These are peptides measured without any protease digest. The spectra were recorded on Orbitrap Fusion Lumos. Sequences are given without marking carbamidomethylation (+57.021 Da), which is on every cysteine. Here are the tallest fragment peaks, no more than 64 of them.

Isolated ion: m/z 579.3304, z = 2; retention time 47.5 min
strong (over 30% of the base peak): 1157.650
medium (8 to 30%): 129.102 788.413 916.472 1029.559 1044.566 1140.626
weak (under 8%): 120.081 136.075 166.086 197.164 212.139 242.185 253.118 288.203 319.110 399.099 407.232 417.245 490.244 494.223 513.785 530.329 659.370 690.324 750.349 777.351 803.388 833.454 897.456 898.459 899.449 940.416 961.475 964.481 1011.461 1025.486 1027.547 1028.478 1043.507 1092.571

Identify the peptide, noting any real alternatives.
KLQEELERL
Certainty: very strong, 99%

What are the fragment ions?
1157.650 (precursor); 916.472 (y7); 1029.559 (y8); 788.413 (y6); 898.459 (y7-H2O); 899.449 (y7-NH3); 659.370 (y5); 530.329 (y4); 242.185 (b2); 288.203 (y2); 513.785 (b8²⁺); 417.245 (y3)